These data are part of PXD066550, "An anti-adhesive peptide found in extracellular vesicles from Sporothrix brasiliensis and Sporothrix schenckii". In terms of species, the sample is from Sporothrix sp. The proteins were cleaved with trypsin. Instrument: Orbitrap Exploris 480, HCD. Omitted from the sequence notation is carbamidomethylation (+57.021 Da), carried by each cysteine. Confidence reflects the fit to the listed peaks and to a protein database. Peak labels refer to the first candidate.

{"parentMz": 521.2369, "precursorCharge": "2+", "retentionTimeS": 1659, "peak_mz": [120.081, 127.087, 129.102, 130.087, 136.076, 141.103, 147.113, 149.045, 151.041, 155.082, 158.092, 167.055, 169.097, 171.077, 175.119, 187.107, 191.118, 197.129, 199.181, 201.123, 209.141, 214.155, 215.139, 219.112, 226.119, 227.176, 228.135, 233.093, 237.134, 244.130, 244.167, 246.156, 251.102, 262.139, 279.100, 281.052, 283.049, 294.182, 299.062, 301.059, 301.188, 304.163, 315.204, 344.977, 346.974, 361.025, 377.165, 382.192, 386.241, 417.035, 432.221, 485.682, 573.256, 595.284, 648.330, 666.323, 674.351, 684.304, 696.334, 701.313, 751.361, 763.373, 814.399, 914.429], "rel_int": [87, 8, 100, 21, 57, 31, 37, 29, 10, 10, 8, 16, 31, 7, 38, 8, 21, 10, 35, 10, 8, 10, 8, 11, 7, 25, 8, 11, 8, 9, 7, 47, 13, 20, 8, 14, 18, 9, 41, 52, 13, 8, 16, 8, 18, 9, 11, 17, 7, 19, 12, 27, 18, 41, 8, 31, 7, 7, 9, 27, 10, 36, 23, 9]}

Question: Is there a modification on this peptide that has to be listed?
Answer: No, nothing to report.

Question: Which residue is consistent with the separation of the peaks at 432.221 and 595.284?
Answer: Gap 163.063: tyrosine (Y), residue mass 163.063.

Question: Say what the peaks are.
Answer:
| m/z | ion |
|---|---|
| 175.119 | y1 |
| 246.156 | y2 |
| 432.221 | y4 |
| 595.284 | y5 |
| 666.323 | y6 |
| 763.373 | y7 |
| 382.192 | y7^2 |
| 279.100 | b2 |
| 158.092 | y1-17 |
| 251.102 | a2 |
| 136.076 | imm Y |

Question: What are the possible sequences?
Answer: YDPAYADAR (very high)

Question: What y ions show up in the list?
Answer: y1, y2, y4, y5, y6 and y7.

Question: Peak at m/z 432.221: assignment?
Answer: The peak at m/z 432.221 is y4: the last 4 residues (ADAR), charge 1+.

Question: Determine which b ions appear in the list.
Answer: b2.